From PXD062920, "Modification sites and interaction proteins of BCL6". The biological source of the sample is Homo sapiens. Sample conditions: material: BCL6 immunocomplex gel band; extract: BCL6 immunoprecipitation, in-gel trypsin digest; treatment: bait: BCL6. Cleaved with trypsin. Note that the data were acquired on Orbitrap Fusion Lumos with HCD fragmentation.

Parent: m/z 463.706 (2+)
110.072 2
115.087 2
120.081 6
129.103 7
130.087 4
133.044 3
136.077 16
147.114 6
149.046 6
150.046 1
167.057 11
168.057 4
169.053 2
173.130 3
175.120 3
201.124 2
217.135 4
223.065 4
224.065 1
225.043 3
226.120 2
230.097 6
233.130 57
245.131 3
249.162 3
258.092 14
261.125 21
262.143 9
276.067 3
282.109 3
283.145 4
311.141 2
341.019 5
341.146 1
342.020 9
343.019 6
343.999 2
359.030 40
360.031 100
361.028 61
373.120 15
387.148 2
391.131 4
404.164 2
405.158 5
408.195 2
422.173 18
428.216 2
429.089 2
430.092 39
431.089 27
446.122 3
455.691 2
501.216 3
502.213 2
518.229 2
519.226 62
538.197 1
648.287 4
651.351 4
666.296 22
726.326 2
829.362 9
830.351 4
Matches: {"PYFPC(+57.02)DK": 0.99}
Modified residues: carbamidomethylation on C5 | Molecular formula: C43H59N9O12S | Backbone bonds with an ion: 6 of 6 | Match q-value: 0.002 | Source protein: B-cell lymphoma 6 protein (BCL6, P41182) | Position in protein: 292-298 | Protein's organism: Homo sapiens | Neutral mass: 925.397 Da | Termini: one end was not made by the enzyme | Residues the ladder does not order: none
Interpreted peaks:
mz,ion
147.114,y_1+
262.143,y_2+
422.173,y_3+
519.226,y_4+
666.296,y_5+
829.362,y_6+
261.125,b_2+
408.195,b_3+
129.103,y_1-H2O+
130.087,y_1-NH3+
404.164,y_3-H2O+
501.216,y_4-H2O+
648.287,y_5-H2O+
233.130,a_2+
373.120,PC(+57.02)D internal
120.081,imm(F)
133.044,imm(C(cam))
136.077,imm(Y)